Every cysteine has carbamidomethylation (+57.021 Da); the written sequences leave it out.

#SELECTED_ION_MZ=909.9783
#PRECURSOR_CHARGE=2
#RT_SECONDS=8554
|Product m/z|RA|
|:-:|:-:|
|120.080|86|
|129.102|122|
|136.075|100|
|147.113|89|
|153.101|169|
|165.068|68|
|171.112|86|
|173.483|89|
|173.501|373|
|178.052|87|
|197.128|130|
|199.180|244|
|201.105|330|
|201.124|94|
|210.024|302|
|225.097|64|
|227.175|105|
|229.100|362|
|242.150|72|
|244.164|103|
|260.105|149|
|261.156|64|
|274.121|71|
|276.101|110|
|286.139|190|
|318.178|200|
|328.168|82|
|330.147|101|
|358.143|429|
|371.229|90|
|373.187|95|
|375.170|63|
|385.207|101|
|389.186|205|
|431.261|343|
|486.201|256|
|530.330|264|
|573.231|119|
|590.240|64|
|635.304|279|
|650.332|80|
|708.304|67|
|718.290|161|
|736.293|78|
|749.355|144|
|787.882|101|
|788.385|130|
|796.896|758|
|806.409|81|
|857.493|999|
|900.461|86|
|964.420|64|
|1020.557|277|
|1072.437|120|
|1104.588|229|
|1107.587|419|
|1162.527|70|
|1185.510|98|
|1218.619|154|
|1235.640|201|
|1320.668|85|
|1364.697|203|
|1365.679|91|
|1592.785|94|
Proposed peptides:
#1 IIPMEQSYPMVVLGNK [0.99]
Monoisotopic mass: 1817.9420 Da; Bonds covered: 11 of 15; Protein match: Ras-related protein Rab-7b (Rab7b, Q8VEA8); Position in protein: 110-125; Species: Mus musculus; Precursor neutral mass: 1817.942 Da; Order not fixed by the main ion series: P3-M4, P9-V11
Ions assigned:
ion	m/z
y8	857.493
y14++	796.896
internal PME	358.143
y10	1107.587
internal PM	229.100
y4	431.261
internal PM-CO	201.105
y9	1020.557
y5	530.330
internal PMEQ	486.201
a2	199.180
y12	1364.697
y11	1235.640
y3	318.178
y11-NH3	1218.619
y14-NH3++	788.385
y1-H2O	129.102
internal PMEQS	573.231
b2	227.175
y14-H2O++	787.882
immonium Y	136.075
y14	1592.785
y1	147.113
internal LG	171.112
internal PMV	328.168
internal PMEQSY	736.293
y2	261.156

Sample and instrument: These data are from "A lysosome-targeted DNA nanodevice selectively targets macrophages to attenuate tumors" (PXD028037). The sample under study is from Mus musculus. Protease: trypsin. Instrument and fragmentation method: Orbitrap Fusion Lumos, HCD.